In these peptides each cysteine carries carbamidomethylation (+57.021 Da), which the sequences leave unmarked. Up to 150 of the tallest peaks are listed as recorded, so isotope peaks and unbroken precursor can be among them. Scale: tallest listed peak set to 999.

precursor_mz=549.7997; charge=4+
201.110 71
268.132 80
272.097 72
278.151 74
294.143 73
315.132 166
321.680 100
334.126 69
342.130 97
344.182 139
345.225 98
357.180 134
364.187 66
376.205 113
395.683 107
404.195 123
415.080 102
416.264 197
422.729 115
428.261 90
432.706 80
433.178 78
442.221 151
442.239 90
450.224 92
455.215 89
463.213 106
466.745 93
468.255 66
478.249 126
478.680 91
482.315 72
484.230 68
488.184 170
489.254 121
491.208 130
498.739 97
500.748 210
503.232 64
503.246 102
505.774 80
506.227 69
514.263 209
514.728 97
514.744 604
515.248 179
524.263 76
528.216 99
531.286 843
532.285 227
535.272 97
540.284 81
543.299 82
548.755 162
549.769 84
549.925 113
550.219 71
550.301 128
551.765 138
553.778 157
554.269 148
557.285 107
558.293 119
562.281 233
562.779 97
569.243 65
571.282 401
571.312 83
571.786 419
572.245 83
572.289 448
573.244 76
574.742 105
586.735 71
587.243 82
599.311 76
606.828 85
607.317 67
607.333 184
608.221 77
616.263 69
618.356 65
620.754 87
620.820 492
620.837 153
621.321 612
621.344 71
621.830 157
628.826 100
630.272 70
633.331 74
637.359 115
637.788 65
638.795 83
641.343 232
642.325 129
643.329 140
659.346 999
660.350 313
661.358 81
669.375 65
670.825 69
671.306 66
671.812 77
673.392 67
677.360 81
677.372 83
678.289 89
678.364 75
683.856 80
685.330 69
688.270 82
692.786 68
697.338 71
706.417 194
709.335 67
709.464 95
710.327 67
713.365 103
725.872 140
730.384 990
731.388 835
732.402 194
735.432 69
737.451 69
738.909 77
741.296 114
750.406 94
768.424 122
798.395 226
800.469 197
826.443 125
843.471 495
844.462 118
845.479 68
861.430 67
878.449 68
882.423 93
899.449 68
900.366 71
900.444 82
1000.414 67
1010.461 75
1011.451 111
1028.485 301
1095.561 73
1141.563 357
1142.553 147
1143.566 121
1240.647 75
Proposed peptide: KHQQFETELVLLAQDIQR
P(correct): 0.99
Could also be: nothing close
Modified residues: none
Elemental formula: C97H158N28O30
Monoisotopic mass: 2195.1699 Da
Error: -0.1 ppm
Bonds covered: 10 of 17
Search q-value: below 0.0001
Neutral mass: 2195.170 Da
Residues the ladder does not order: K1-E6, I16-R18
Annotated peaks: AQD internal 315.132, TEL internal 344.182, y(6)-NH3^2 357.180, b(3)-H2O 376.205, QQF internal 404.195, y(3) 416.264, b(7)^2 450.224, b(8)-NH3^2 506.227, y(4)-NH3 514.263, b(8)^2 514.744, b(8)^2 isotope 515.248, y(4) 531.286, y(4) isotope 532.285, b(9)-H2O^2 562.281, b(9)-H2O^2 isotope 562.779, b(9)^2 571.282, b(9)^2 isotope 571.786, b(9)^2 2nd isotope 572.289, b(10)^2 620.820, b(10)^2 isotope 621.321, y(5)-H2O 641.343, y(5)-NH3 642.325, y(5) 659.346, y(5) isotope 660.350, y(5) 2nd isotope 661.358, b(11)^2 677.360, y(6)-NH3 713.365, y(6) 730.384, y(6) isotope 731.388, b(6) 798.395, y(7)-NH3 826.443, y(7) 843.471, b(7)-NH3 882.423, b(7) 899.449, b(8)-H2O 1010.461, b(8)-NH3 1011.451, b(8) 1028.485, b(9) 1141.563, b(10) 1240.647

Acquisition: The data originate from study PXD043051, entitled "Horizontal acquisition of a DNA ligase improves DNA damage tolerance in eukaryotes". Sample: Adineta vaga. Sample details: material: whole animal soluble protein extract. Proteins were cut into peptides with trypsin. Acquisition instrument: timsTOF Pro.